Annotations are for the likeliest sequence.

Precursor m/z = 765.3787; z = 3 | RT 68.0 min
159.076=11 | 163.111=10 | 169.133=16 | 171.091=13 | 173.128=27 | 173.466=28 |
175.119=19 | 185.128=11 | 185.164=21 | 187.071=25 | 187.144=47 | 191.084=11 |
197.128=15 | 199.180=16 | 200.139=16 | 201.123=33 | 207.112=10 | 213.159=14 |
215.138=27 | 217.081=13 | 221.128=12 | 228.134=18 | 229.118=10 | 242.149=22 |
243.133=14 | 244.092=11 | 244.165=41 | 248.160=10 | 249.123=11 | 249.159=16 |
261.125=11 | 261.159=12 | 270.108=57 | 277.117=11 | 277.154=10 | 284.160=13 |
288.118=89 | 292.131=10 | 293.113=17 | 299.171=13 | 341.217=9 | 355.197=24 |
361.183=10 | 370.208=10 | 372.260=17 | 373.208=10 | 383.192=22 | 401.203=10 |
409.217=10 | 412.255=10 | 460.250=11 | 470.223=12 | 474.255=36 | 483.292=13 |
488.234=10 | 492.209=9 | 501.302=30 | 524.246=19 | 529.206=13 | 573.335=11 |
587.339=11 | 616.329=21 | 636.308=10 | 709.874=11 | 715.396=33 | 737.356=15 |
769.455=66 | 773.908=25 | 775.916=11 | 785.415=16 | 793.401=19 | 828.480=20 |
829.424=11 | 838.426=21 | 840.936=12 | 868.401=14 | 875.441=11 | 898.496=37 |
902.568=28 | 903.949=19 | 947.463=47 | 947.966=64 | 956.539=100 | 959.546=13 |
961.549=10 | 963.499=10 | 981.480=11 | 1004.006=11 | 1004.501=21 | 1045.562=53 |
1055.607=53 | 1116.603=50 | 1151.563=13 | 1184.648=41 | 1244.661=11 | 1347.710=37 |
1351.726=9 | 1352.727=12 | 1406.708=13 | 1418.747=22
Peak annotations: 244.165 is y2, 372.260 is y3, 501.302 is y4, 616.329 is y5, 715.396 is y6, 828.480 is y7, 956.539 is y9, 1055.607 is y10, 1184.648 is y11, 1347.710 is y12, 1418.747 is y13, 709.874 is y13 2+, 773.908 is y15 2+, 838.426 is y16 2+, 903.949 is y17 2+, 947.463 is y18 2+, 1004.006 is y19 2+, 187.071 is b2, 288.118 is b3, 401.203 is b4, 488.234 is b5, 483.292 is y4-H2O, 242.149 is y4-H2O 2+, 829.424 is y16-H2O 2+, 270.108 is b3-H2O, 383.192 is b4-H2O, 470.223 is b5-H2O, 159.076 is a2, 373.208 is a4, 228.134 is int. VGA, 341.217 is int. VGAI, 355.197 is int. EKP, 947.966 is y18 2+ isotope, 1004.501 is y19 2+ isotope
Potential peptides:
1) ADTLSMEGAAYEVGAIVDEKPK (confidence 99%)
Mods: none
Molecular formula: C99H160N24O36S
Monoisotopic mass: 2293.1148 Da
Share of listed intensity explained: 47%
Bond coverage: 17 of 21
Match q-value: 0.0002
Residues whose order the peaks leave open: A1-D2, G8-A9, G14-A15, P21-K22
Apparently also in the isolation window: LGIQAFEPVLVEGR, 2+, precursor 764.43. Ions: 175.119 is y1, 361.183 is y3, 412.255 is b4, 460.250 is y4, 573.335 is y5, 769.455 is y7, 898.496 is y8, 1045.562 is y9, 1116.603 is y10, 1244.661 is y11

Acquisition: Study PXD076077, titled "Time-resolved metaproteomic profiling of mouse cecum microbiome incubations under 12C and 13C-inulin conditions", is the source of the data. Protease used: trypsin. Instrument: Orbitrap Fusion (fragmentation by HCD).